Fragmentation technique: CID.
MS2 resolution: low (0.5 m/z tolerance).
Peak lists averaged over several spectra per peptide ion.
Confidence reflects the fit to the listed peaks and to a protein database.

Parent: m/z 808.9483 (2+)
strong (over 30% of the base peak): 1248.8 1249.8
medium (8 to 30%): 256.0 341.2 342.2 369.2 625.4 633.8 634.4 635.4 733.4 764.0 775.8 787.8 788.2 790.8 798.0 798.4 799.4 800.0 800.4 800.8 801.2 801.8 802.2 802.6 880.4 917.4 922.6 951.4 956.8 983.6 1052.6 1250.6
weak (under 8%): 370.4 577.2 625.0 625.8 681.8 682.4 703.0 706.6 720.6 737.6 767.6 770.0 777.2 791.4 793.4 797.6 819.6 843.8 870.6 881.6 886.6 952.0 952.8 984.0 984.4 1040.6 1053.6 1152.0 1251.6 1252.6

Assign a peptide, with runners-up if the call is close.
LAAIPVTAFVGEDSVK, 99%

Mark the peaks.
| m/z | ion |
|---|---|
| 1248.8 | y12 |
| 1249.8 | y12 isotope |
| 341.2 | a4 |
| 369.2 | b4 |
| 634.4 | y6 |
| 880.4 | y8 |
| 1052.6 | y10 |
| 983.6 | b10 |
| 800.0 | parent-18^2 |
| 951.4 | y9 |
| 256.0 | b3 |
| 635.4 | y6 isotope |
| 733.4 | y7 |
| 625.0 | y12^2 |
| 577.2 | y5 |
| 1053.6 | y10 isotope |
| 737.6 | b8 |
| 881.6 | y8 isotope |
| 1040.6 | b11 |

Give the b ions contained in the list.
b3, b4, b8, b10 and b11.

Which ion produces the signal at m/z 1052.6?
Ion: y10. m/z: 1052.6. Corresponds to the last 10 residues (TAFVGEDSVK), charge 1+.